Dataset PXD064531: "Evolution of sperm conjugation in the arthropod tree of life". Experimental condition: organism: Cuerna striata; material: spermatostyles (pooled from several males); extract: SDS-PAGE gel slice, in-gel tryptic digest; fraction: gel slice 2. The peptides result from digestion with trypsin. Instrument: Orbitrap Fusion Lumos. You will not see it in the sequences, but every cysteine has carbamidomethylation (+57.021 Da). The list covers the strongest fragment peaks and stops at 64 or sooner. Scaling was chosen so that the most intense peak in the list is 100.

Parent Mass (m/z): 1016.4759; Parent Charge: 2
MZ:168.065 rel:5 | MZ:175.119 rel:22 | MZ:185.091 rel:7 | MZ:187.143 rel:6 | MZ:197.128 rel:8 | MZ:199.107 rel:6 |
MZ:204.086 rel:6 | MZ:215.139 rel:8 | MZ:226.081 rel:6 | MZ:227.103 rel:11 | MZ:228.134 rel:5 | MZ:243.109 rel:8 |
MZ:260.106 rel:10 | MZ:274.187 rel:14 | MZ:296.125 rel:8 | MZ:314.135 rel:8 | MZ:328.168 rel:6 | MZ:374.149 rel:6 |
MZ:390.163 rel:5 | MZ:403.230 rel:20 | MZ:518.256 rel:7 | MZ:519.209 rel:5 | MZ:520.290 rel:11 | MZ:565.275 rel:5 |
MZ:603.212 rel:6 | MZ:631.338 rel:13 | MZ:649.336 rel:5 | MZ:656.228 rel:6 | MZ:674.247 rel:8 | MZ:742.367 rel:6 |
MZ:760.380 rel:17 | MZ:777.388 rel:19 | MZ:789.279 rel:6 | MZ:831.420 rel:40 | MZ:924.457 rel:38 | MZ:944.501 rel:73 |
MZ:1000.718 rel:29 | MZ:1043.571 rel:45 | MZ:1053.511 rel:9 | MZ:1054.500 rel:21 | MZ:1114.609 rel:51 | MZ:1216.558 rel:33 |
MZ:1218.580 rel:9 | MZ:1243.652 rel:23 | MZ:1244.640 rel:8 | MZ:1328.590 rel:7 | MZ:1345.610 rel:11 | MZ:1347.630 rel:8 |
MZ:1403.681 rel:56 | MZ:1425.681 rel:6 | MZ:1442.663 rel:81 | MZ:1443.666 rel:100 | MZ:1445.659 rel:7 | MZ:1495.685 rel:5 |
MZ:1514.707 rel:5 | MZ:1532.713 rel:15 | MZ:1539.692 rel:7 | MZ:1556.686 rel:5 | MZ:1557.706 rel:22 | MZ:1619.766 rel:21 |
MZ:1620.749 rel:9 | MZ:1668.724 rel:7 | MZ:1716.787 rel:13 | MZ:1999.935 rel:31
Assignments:
- 175.119: y1
- 274.187: y2
- 403.230: y3
- 518.256: y4
- 631.338: y5
- 760.380: y6
- 831.420: y7
- 944.501: y8
- 1043.571: y9
- 1114.609: y10
- 1243.652: y11
- 1403.681: y12
- 1532.713: y13
- 1619.766: y14
- 1514.707: b14
- 742.367: y6-H2O
- 185.091: int(PS)
- 296.125: int(PSE-H2O)
- 314.135: int(PSE)
- 674.247: int(PSECEA)
Candidates, best first:
  LSDPSECEAVLAEIDEVR (almost certain)
Molecular formula: C84H138N22O34S
Calculated mass: 2030.9467 Da
Bond coverage: 14 of 17
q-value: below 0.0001
Source protein: Presequence protease, mitochondrial (g.24764, A0A1B6G634)
Location: 730-747
Order not fixed by the main ion series: L1-P4